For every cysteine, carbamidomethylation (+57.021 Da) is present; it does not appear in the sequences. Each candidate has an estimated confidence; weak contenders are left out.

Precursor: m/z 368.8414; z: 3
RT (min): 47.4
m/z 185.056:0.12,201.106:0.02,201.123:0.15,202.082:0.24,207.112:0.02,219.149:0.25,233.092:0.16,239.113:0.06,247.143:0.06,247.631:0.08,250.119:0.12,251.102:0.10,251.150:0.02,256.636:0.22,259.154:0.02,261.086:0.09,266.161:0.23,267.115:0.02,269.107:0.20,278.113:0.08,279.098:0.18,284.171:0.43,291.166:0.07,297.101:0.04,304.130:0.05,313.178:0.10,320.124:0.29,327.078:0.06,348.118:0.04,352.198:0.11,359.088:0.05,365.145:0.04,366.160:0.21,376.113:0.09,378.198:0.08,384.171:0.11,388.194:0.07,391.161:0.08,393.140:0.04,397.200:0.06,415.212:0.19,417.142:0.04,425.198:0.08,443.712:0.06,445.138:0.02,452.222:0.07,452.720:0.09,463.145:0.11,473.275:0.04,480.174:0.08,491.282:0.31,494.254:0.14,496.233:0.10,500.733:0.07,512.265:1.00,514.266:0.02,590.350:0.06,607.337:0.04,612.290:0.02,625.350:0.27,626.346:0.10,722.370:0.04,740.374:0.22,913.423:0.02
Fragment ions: 185.056 b_2-17; 202.082 b_2; 250.119 int(NY-28); 251.102 int(YN(+0.98)-28); 256.636 y_4^2; 266.161 y_2-18; 269.107 int(MH); 278.113 int(NY); 279.098 int(YN(+0.98)); 284.171 y_2; 313.178 y_5^2; 348.118 b_3-17; 365.145 b_3; 366.160 int(PMH); 393.140 int(NYN(+0.98)); 397.200 y_3-18; 415.212 y_3; 443.712 y_7-17^2; 452.222 y_7^2; 463.145 b_4-17; 480.174 b_4; 494.254 y_4-18; 500.733 y_8-17^2; 512.265 y_4; 625.350 y_5; 740.374 y_6
Top candidate: SNYN(+0.98)LPMHK (high)
Formula: C48H73N13O15S
Monoisotopic mass: 1103.5070 Da
Explained intensity: 60%
Backbone bonds with an ion: 6 of 8
From protein: Large ribosomal subunit protein uL4 (RPL4, P36578)
Protein's organism: Homo sapiens
Measured neutral mass: 1103.502 Da

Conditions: Species: Homo sapiens. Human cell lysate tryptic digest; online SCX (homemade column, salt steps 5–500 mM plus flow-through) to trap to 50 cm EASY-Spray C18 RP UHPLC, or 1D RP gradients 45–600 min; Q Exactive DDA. The sample: run type: fraction series; material: cell lysate tryptic digest; method: 2D SCX-RP UHPLC-MS/MS, long gradients; fraction: SCX 100 mM salt step. The enzyme used for digestion was trypsin. Frag. method: HCD.